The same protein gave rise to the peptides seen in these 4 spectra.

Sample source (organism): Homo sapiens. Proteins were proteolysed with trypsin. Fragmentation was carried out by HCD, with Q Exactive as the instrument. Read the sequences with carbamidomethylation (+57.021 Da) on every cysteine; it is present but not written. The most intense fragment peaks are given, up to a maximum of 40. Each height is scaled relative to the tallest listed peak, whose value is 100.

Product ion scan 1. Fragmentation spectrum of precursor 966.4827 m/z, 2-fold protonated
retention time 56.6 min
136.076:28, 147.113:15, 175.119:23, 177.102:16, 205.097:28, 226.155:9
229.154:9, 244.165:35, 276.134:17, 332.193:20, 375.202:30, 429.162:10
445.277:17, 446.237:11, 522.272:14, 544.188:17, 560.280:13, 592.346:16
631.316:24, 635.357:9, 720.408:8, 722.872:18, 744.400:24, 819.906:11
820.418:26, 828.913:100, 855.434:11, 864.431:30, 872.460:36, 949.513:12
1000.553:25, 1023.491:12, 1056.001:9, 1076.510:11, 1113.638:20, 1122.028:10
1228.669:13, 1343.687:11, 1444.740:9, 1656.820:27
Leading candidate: GFAPDTDDLKQLANGVDR (prob. 90%)
Interpreted peaks:
m/z 175.119: y1
m/z 177.102: a2
m/z 205.097: b2
m/z 276.134: b3
m/z 429.162: int PDTD
m/z 446.237: y4
m/z 544.188: int PDTDD
m/z 560.280: y5
m/z 631.316: y6
m/z 722.872: y13^2
m/z 744.400: y7
m/z 819.906: y15-H2O^2
m/z 828.913: y15^2
m/z 855.434: y8-NH3
m/z 864.431: y16^2
m/z 872.460: y8
m/z 1000.553: y9
m/z 1113.638: y10
m/z 1228.669: y11
m/z 1343.687: y12
m/z 1444.740: y13
m/z 1656.820: y15

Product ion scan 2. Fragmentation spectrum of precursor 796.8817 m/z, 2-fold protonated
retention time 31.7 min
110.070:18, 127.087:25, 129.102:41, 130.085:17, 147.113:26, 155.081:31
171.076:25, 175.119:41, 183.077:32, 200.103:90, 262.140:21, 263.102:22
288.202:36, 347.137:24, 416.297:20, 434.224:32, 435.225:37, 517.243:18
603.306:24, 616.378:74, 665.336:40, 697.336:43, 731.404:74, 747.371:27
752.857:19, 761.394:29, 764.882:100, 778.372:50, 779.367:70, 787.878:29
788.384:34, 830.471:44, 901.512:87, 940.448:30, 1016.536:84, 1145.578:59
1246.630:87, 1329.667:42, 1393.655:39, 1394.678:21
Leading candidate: AQM(ox)TEDAVDAERLK (prob. 99%)
Interpreted peaks:
m/z 129.102: y1-H2O
m/z 130.085: y1-NH3
m/z 147.113: y1
m/z 183.077: b2-NH3
m/z 200.103: b2
m/z 347.137: b3
m/z 416.297: y3
m/z 616.378: y5
m/z 665.336: y12-CH4SO^2
m/z 697.336: y12^2
m/z 731.404: y6
m/z 752.857: y13-NH3^2
m/z 764.882: prec-CH4SO^2
m/z 787.878: prec-H2O^2
m/z 788.384: prec-H2O^2 isotope
m/z 830.471: y7
m/z 901.512: y8
m/z 1016.536: y9
m/z 1145.578: y10
m/z 1246.630: y11
m/z 1329.667: y12-CH4SO
m/z 1393.655: y12

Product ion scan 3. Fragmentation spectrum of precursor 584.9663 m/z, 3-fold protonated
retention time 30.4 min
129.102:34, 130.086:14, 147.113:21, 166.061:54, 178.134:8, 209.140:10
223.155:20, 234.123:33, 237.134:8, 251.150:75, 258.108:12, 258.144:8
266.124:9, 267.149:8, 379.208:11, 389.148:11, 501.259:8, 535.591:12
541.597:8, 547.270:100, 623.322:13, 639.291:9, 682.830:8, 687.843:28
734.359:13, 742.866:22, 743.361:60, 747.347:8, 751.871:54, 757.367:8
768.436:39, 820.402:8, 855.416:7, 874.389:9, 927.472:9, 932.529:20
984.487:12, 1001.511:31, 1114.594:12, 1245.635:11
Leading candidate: IHQEMIGGLRNNNEK (prob. 99%)
Interpreted peaks:
m/z 129.102: y1-H2O
m/z 130.086: y1-NH3
m/z 147.113: y1
m/z 223.155: a2
m/z 251.150: b2
m/z 258.108: int QE
m/z 258.144: y2-H2O
m/z 266.124: int HQ
m/z 379.208: b3
m/z 389.148: int QEM
m/z 501.259: y9^2
m/z 547.270: y14^3
m/z 623.322: y11^2
m/z 639.291: b5
m/z 687.843: y12^2
m/z 734.359: b6-H2O
m/z 742.866: y13-H2O^2
m/z 743.361: y13-NH3^2
m/z 751.871: y13^2
m/z 820.402: y14^2
m/z 984.487: y9-NH3
m/z 1001.511: y9
m/z 1114.594: y10
m/z 1245.635: y11

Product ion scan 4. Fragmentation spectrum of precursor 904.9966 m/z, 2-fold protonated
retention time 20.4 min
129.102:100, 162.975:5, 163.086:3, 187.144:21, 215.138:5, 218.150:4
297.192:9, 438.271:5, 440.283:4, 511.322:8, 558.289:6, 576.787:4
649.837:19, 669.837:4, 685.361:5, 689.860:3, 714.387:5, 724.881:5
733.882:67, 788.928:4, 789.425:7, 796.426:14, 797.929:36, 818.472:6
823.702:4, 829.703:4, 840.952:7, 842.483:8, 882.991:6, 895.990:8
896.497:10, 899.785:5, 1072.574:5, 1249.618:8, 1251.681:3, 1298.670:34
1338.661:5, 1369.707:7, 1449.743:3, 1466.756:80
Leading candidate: TIKPAPETEKRPQDAK (prob. 99%)
Interpreted peaks:
m/z 129.102: y1-H2O
m/z 187.144: a2
m/z 215.138: b2
m/z 218.150: y2
m/z 297.192: int KPA
m/z 440.283: b4
m/z 511.322: b5
m/z 558.289: y5
m/z 649.837: y11^2
m/z 685.361: y12^2
m/z 714.387: y6
m/z 724.881: y13-H2O^2
m/z 733.882: y13^2
m/z 788.928: y14-H2O^2
m/z 789.425: y14-NH3^2
m/z 796.426: b14^2
m/z 797.929: y14^2
m/z 842.483: y7
m/z 895.990: prec-H2O^2
m/z 896.497: prec-H2O^2 isotope
m/z 1072.574: y9
m/z 1298.670: y11
m/z 1369.707: y12
m/z 1449.743: y13-NH3
m/z 1466.756: y13

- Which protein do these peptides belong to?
  Complement C3 (C3, P01024).